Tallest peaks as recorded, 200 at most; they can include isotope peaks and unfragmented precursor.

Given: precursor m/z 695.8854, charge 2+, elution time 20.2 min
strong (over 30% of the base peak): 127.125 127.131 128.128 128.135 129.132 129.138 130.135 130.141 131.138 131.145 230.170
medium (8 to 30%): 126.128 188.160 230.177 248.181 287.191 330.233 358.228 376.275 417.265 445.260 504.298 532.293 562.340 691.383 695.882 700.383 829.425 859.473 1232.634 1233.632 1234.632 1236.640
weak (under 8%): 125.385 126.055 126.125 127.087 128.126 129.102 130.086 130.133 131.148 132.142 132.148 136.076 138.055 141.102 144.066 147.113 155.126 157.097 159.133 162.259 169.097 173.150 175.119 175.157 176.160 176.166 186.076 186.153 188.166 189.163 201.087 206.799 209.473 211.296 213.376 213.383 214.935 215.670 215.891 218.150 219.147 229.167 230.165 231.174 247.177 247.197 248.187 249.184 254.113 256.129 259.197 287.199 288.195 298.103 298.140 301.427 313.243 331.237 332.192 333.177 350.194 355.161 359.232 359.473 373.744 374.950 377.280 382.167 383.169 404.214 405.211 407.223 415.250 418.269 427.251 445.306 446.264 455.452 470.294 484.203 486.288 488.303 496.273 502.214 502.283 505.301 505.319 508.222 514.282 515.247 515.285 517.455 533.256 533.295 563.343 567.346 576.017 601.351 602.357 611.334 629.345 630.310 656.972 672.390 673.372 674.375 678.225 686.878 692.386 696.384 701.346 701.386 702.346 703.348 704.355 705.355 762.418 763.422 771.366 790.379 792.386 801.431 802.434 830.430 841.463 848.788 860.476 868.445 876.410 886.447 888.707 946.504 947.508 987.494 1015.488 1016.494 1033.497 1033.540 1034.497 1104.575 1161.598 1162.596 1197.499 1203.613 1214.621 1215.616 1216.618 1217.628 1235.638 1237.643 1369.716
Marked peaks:
- tag reporter, 126.125
- tag reporter, 126.128
- tag reporter, 127.125
- tag reporter, 127.131
- tag reporter, 128.126
- tag reporter, 128.128
- tag reporter, 128.135
- tag reporter, 129.132
- tag reporter, 129.138
- tag reporter, 130.133
- tag reporter, 130.135
- tag reporter, 130.141
- tag reporter, 131.138
- tag reporter, 131.145
- tag reporter, 131.148
- tag reporter 13C, 132.142
- tag reporter 13C, 132.148
- int PA-28, 141.102
- int PA, 169.097
- int AE, 201.087
- tag ion, 230.170
- tag ion 13C, 231.174
- int SPA, 256.129
- a(1), 259.197
- b(1), 287.191
- b(1) 13C, 288.195
- int PAE, 298.140
- a(2), 330.233
- a(2) 13C, 331.237
- int PAEG, 355.161
- b(2), 358.228
- b(2) 13C, 359.232
- y(1), 376.275
- y(1) 13C, 377.280
- a(3), 417.265
- a(3) 13C, 418.269
- b(3)-18, 427.251
- b(3), 445.260
- b(3) 13C, 446.264
- int PAEGE, 484.203
- a(4), 504.298
- a(4) 13C, 505.301
- y(2), 505.319
- b(4)-18, 514.282
- b(4)-18 13C, 515.285
- b(4), 532.293
- b(4) 13C, 533.295
- y(3), 562.340
- y(3) 13C, 563.343
- a(5), 601.351
- a(5) 13C, 602.357
- b(5)-18, 611.334
- b(5), 629.345
- a(6), 672.390
- y(4)-18, 673.372
- y(4)-18 13C, 674.375
- p-18^2, 686.878
- y(4), 691.383
- y(4) 13C, 692.386
- p^2, 695.882
- p^2 13C, 696.384
- b(6), 700.383
- b(6) 13C, 701.386
- y(5), 762.418
- y(5) 13C, 763.422
- a(7), 801.431
- a(7) 13C, 802.434
- b(7), 829.425
- b(7) 13C, 830.430
- y(6)-18, 841.463
- y(6), 859.473
- y(6) 13C, 860.476
- b(8), 886.447
- y(7), 946.504
- y(7) 13C, 947.508
- a(9), 987.494
- b(9), 1015.488
- b(9) 13C, 1016.494
- y(8), 1033.540
- y(9), 1104.575
Rank 1: [TMT6plex]-GASSPAEGEK[TMT6plex] [99%]
Molecular formula: C53[13C]8H101N13[15N]2O21
Calculated monoisotopic mass: 1389.7506 Da
Share of listed intensity explained: 85%
Source protein: Potassium voltage-gated channel subfamily KQT member 3 (Kcnq3, Q8K3F6)
Residues: 663-672

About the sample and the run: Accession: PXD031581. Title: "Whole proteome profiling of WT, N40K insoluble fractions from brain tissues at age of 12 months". Biological source: Mus musculus. Recorded for this sample: run type: fraction series; material: hippocampus; time: 12 months of age; extract: RIPA-insoluble fraction (8 M urea, 2% SDS); tmt mix: wild type and N40K transgenic; fraction: 25. Peptides were produced with trypsin as the protease. MS2 spectra: HCD, acquired on Q Exactive HF.